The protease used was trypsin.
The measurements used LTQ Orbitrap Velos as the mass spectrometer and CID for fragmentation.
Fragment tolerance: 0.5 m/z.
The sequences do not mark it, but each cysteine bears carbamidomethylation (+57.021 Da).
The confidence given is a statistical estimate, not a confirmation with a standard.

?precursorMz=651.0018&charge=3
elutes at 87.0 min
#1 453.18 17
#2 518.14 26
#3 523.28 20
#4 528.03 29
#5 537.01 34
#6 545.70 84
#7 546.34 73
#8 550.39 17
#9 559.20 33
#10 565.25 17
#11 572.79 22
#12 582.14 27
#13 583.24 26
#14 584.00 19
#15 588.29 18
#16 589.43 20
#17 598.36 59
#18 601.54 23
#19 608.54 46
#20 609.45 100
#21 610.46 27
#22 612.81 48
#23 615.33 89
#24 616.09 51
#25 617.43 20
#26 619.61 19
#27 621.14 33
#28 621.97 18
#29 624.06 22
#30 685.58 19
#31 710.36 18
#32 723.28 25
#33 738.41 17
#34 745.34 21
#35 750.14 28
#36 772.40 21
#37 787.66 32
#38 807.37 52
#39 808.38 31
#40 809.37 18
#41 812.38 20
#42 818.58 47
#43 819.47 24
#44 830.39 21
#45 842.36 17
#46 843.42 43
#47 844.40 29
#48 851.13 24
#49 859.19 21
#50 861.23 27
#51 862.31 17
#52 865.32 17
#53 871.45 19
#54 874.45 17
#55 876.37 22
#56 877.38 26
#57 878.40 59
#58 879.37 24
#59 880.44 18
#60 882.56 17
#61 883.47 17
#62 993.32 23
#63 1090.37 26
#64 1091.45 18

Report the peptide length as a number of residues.
Residue count: 17.

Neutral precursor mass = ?
Neutral mass: 1949.984 Da; formula: (m/z − 1.00728) × 3.

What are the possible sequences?
1) DSLHEK[+4.0251]FPDAGEDELLK[+4.0251] | near certain

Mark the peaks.
545.70 y10++, 878.40 y8, 807.37 y7, 612.81 y16+++, 818.58 y14++, 537.01 b9++, 621.14 y5, 787.66 b14++, 808.38 y7 isotope, 750.14 y6 or y13++, 861.23 b7, 582.14 b5, 1090.37 y10, 723.28 b13++, 879.37 y8 isotope, 993.32 y9, 572.79 b10++, 685.58 y12++, 621.97 y5 isotope, 1091.45 y10 isotope, 453.18 b4, 862.31 b7 isotope